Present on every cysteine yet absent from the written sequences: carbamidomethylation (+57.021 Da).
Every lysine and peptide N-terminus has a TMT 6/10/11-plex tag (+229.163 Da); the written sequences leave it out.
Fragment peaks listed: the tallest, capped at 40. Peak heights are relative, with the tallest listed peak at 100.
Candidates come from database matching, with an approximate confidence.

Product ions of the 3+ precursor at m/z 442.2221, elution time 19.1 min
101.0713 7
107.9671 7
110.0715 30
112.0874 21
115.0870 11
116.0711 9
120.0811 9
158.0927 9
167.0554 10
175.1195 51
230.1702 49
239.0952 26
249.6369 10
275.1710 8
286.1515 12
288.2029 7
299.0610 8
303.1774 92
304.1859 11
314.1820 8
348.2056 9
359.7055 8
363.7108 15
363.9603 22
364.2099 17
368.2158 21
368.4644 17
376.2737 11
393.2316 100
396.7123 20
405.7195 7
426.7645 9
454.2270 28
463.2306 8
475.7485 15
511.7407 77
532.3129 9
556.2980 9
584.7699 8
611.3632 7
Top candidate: YRQDDDQR (almost certain, 99%)
Chemical formula: C51[13C]4H86N17[15N]O20
Intensity explained: 59%
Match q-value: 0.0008
Protein: Staphylococcal nuclease domain-containing protein 1 (Snd1, Q78PY7)
Order taken from the database: Q3-D4
Identified fragments:
101.0713 7 Imm-Q
107.9671 7 unknown
110.0715 30 unknown
112.0874 21 Imm-R-NH3
115.0870 11 unknown
116.0711 9 unknown
120.0811 9 unknown
158.0927 9 y1-NH3
167.0554 10 unknown
175.1195 51 y1
230.1702 49 whole tag
239.0952 26 unknown
249.6369 10 unknown
275.1710 8 b2^2
286.1515 12 y2-NH3
288.2029 7 unknown
299.0610 8 unknown
303.1774 92 y2
304.1859 11 unknown
314.1820 8 unknown
348.2056 9 unknown
359.7055 8 unknown
363.7108 15 unknown
363.9603 22 unknown
364.2099 17 unknown
368.2158 21 unknown
368.4644 17 unknown
376.2737 11 unknown
393.2316 100 b1
396.7123 20 b4^2
405.7195 7 unknown
426.7645 9 unknown
454.2270 28 b5^2
463.2306 8 unknown
475.7485 15 unknown
511.7407 77 b6^2
532.3129 9 b2-NH3
556.2980 9 unknown
584.7699 8 unknown
611.3632 7 unknown

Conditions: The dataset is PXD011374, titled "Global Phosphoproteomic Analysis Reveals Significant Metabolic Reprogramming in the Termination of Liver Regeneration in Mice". Species sampled: Mus musculus. Experimental condition: material: liver; extract: phosphopeptides (IMAC enrichment). Protein cleavage by trypsin. MS instrument: Q Exactive Plus | fragmentation: HCD.